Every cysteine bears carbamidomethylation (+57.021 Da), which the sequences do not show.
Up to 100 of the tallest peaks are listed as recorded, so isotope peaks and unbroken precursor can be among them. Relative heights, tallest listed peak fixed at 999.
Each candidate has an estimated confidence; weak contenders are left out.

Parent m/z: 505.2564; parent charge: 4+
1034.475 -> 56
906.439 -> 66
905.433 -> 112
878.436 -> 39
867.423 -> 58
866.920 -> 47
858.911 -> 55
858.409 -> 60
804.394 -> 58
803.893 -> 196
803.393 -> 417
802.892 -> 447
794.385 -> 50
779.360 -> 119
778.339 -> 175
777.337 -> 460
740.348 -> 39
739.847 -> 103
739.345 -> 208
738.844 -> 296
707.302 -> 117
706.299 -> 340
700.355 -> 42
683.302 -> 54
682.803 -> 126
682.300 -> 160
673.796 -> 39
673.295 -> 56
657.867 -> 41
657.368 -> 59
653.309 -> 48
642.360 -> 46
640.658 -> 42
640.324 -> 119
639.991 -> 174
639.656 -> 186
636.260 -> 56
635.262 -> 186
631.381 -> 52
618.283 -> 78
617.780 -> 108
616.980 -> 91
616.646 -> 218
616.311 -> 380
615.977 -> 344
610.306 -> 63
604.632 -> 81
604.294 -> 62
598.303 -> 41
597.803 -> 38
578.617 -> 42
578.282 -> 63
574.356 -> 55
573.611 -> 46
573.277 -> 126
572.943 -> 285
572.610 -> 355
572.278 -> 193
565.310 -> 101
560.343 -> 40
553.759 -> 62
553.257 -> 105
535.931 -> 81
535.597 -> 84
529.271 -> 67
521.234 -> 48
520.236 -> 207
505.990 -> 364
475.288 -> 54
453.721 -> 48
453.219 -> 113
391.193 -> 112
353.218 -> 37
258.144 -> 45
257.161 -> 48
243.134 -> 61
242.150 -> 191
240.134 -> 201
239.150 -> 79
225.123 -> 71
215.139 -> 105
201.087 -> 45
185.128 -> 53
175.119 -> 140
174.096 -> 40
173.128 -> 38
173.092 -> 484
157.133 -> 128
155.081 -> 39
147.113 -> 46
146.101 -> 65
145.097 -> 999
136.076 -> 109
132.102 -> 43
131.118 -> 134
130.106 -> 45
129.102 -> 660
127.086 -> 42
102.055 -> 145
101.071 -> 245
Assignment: TALQKLEEAEKAADESER [confident]
Molecular formula: C83H140N24O34
Error: +0.1 ppm
Backbone bonds with an ion: 16 of 17
Precursor neutral mass: 2016.996 Da
Order not shown by the fragments: S16-E17
Fragment assignments: imm Q at 101.071, imm E at 102.055, a_2+ at 145.097, a_2+ isotope at 146.101, b_2-H2O+ at 155.081, internal AL-CO at 157.133, b_2+ at 173.092, b_2+ isotope at 174.096, y_1+ at 175.119, internal AL at 185.128, internal EA at 201.087, internal LE-CO at 215.139, internal LE-H2O at 225.123, internal EK-H2O at 240.134, internal LQ at 242.150, internal LE at 243.134, internal QK at 257.161, internal EK at 258.144, y_3+ at 391.193, y_8++ at 453.219, y_8++ isotope at 453.721, y_4+ at 520.236, y_4+ isotope at 521.234, y_14+++ at 535.597, y_14+++ isotope at 535.931, y_10++ at 553.257, y_10++ isotope at 553.759, y_15+++ at 578.282, y_15+++ isotope at 578.617, y_16+++ at 615.977, y_16+++ isotope at 616.311, y_16+++ 2nd isotope at 616.646, y_16+++ 3rd isotope at 616.980, y_11++ at 617.780, y_11++ isotope at 618.283, y_5+ at 635.262, y_5+ isotope at 636.260, y_17+++ at 639.656, y_17+++ isotope at 639.991, y_17+++ 2nd isotope at 640.324, y_17+++ 3rd isotope at 640.658, y_12-H2O++ at 673.295, y_12-H2O++ isotope at 673.796, y_12++ at 682.300, y_12++ isotope at 682.803, y_12++ 2nd isotope at 683.302, y_6+ at 706.299, y_6+ isotope at 707.302, y_13++ at 738.844, y_13++ isotope at 739.345, y_13++ 2nd isotope at 739.847, y_13++ 3rd isotope at 740.348, y_7+ at 777.337, y_7+ isotope at 778.339, y_14-NH3++ at 794.385, y_14++ at 802.892, y_14++ isotope at 803.393, y_14++ 2nd isotope at 803.893, y_14++ 3rd isotope at 804.394, y_15-NH3++ at 858.409, y_15-NH3++ isotope at 858.911, y_15++ at 866.920, y_15++ isotope at 867.423, y_8+ at 905.433, y_8+ isotope at 906.439, y_9+ at 1034.475

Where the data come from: Sample organism: Homo sapiens. Tissue homogenised in OFFGel buffer (urea, thiourea, DTT); 2 mg protein OFFGel fractionated (pH 3-10, 12 fractions); acetone precipitation, reduction, alkylation, trypsin digestion, stage-tip cleanup; 120 min acetonitrile gradient on Q Exactive, DDA. Recorded for this sample: run type: fraction series; material: ureter tissue; clinical group: healthy; extract: whole tissue protein extract, OFFGel isoelectric focusing prefractionation, tryptic digest; method: Q Exactive, 120 min reversed-phase gradient, DDA; fraction: OFFGel fraction 2. Note that fragmentation was by HCD.